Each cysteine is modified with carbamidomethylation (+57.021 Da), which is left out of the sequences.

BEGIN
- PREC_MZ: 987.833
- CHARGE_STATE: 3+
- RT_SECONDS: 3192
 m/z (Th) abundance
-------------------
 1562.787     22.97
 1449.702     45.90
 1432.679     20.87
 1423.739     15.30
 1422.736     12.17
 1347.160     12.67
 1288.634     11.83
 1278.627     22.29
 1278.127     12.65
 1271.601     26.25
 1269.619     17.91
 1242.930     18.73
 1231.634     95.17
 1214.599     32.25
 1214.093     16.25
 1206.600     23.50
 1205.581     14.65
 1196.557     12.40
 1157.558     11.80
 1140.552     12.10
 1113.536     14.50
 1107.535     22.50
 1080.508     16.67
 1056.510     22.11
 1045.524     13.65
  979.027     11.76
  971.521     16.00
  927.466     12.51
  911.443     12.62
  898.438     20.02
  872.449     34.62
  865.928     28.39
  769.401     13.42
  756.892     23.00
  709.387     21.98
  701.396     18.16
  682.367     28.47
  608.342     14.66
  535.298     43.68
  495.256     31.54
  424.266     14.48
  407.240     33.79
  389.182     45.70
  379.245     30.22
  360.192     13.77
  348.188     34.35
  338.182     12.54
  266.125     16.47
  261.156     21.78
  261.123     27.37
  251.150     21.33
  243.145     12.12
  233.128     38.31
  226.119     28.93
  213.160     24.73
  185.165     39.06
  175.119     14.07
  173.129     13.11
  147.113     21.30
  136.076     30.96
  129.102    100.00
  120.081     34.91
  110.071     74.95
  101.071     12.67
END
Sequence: GVLHQFSGTETNKIW[Dioxidation]PYVYTLFSNK (0.90)
Mods: dioxidation on W15 | Elemental formula: C138H201N33O40 | Share of listed intensity explained: 78% | Bond coverage: 19 of 24 | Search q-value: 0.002 | Protein match: Adenylate kinase 4, mitochondrial (AK4, P27144) | Residues: 189-213 | Organism: Homo sapiens | Order taken from the database: G1-H4, G8-T9, P16-Y17
Peak labels: 147.11 = y1; 261.16 = y2; 348.19 = y3; 495.26 = y4; 608.34 = y5; 709.39 = y6; 872.45 = y7; 971.52 = y8; 1231.63 = y10; 1449.70 = y11; 1562.79 = y12; 1140.55 = y19²⁺; 1214.09 = y20²⁺; 1278.13 = y21²⁺; 407.24 = b4; 535.30 = b5; 682.37 = b6; 769.40 = b7; 927.47 = b9; 1056.51 = b10; 1157.56 = b11; 1271.60 = b12; 756.89 = b14²⁺; 865.93 = b15²⁺; 1045.52 = b18²⁺; 243.15 = y2-H2O; 1214.60 = y10-NH3; 1432.68 = y11-NH3; 1205.58 = y20-NH3²⁺; 1269.62 = y21-NH3²⁺; 129.10 = a2; 379.25 = a4; 185.17 = internal-VL-CO; 213.16 = internal-VL; 233.13 = internal-PY-CO; 251.15 = internal-LH; 261.12 = internal-PY; 266.13 = internal-HQ; 360.19 = internal-PYV; 101.07 = immonium Q; 110.07 = immonium H; 120.08 = immonium F; 136.08 = immonium Y; 1278.63 = y21²⁺ 13C

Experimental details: Organism: Homo sapiens. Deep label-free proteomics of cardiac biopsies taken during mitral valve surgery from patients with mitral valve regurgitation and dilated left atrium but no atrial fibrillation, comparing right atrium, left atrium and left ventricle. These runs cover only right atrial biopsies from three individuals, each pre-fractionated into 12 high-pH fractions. Sample details: material: right atrium biopsy; clinical group: mitral valve regurgitation; fraction: 6. enzyme=trypsin. Fragment spectra were generated by HCD and measured on Q Exactive.